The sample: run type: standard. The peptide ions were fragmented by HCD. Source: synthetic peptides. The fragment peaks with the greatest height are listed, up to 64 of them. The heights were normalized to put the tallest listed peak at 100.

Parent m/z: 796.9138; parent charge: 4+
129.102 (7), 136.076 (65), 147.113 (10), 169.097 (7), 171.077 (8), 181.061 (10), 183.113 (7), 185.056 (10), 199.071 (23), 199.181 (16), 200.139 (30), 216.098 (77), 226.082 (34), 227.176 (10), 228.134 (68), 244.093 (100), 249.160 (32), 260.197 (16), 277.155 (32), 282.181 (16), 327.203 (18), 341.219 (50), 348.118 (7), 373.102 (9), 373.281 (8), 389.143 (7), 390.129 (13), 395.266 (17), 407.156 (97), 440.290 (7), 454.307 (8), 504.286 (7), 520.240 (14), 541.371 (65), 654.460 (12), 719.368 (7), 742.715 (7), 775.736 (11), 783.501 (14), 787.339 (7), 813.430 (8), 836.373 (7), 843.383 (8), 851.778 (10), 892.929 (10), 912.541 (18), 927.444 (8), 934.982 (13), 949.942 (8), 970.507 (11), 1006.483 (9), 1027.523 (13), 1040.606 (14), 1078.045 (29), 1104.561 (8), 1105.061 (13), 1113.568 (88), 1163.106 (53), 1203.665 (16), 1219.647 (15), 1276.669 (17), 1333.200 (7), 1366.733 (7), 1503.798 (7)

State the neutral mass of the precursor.
The value is 3183.626 Da, the product of (m/z − 1.00728) and 4.

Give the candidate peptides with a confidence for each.
NEYLLNLVATNAHLDHYYQEELPALLK [0.99]

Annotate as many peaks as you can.
129.102: y1-H2O
136.076: Y immonium
147.113: y1
169.097: int(PA)
199.181: int(LL-CO)
200.139: int(LN-CO)
216.098: a2
226.082: b2-H2O
227.176: int(LL)
228.134: int(LN)
244.093: b2
249.160: int(YL-CO)
260.197: y2
277.155: int(YL)
282.181: int(LPA)
327.203: int(NLV)
341.219: int(LLN)
373.281: y3
389.143: b3-H2O
390.129: b3-NH3
395.266: int(LPAL)
407.156: b3
440.290: int(LNLV)
454.307: int(LLNL)
504.286: int(YLLN)
520.240: b4
541.371: y5
654.460: y6
742.715: y19(3+)
775.736: y20(3+)
783.501: y7
813.430: y21(3+)
912.541: y8
934.982: y15(2+)
970.507: y16(2+)
1027.523: y17(2+)
1040.606: y9
1078.045: y18(2+)
1104.561: y19-H2O(2+)
1105.061: y19-NH3(2+)
1113.568: y19(2+)
1163.106: y20(2+)
1203.665: y10
1219.647: y21(2+)
1276.669: y22(2+)
1333.200: y23(2+)
1366.733: y11
1503.798: y12

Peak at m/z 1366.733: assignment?
m/z 1366.733 = y11; the last 11 residues (YYQEELPALLK), charge 1+.

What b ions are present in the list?
b2, b3 and b4.